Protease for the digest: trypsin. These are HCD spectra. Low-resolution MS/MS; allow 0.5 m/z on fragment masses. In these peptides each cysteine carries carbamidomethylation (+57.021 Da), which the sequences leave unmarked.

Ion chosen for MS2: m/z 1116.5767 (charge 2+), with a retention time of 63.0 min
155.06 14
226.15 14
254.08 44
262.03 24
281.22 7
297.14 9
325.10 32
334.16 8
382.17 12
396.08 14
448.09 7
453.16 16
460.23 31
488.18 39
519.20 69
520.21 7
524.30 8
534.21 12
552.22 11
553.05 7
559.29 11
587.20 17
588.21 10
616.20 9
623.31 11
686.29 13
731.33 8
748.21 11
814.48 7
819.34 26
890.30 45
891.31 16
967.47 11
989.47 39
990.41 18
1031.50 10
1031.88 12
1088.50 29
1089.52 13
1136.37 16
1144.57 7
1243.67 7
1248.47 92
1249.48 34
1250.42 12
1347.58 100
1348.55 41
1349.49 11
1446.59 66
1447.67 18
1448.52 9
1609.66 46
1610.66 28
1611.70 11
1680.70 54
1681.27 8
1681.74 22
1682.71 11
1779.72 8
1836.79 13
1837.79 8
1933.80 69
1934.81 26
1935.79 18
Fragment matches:
262.03: y2
448.09: y4
519.20: y5
748.21: y7
819.34: y8
890.30: y9
989.47: y10
1088.50: y11
1248.47: y12
1347.58: y13
1446.59: y14
1609.66: y15
1680.70: y16
1779.72: y17
1836.79: y18
1933.80: y19
1031.50: y20^2
396.08: b4
453.16: b5
552.22: b6
623.31: b7
1144.57: b11
1243.67: b12
616.20: y6-18
281.22: b3-18
534.21: b6-18
967.47: b10-17
524.30: a6
520.21: y5 13C
891.31: y9 13C
990.41: y10 13C
1089.52: y11 13C
1249.48: y12 13C
1348.55: y13 13C
1447.67: y14 13C
1610.66: y15 13C
1837.79: y18 13C
1934.81: y19 13C
Top hit: GLKPGVAYVVCVVAANDAGESR (99%)
Mods: only the fixed ones; Elemental formula: C96H158N28O31S; Matched intensity: 72%; Backbone bonds with an ion: 17 of 21; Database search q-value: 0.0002